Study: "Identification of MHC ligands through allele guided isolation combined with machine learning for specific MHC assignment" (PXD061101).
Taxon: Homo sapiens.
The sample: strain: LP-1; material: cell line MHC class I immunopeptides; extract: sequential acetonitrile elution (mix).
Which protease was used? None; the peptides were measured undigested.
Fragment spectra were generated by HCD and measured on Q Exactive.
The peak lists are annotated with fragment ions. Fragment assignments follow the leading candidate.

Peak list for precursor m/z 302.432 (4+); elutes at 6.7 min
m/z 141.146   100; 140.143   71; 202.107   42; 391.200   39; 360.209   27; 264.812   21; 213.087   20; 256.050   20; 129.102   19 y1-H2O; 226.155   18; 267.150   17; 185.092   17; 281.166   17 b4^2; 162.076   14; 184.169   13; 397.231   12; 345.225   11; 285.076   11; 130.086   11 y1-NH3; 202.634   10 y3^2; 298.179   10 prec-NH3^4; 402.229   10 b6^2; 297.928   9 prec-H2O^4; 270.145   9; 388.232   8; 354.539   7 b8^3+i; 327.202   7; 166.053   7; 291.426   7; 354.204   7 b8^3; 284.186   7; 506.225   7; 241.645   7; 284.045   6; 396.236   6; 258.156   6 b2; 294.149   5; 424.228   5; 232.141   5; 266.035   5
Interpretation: RTFRIETRK (90%)
Modifications: none
Matched intensity: 16%
Taxon: Homo sapiens
Measured neutral mass: 1205.699 Da
Stretches of unproven order: R1-T2, F3-R4, I5-E6, T7-R8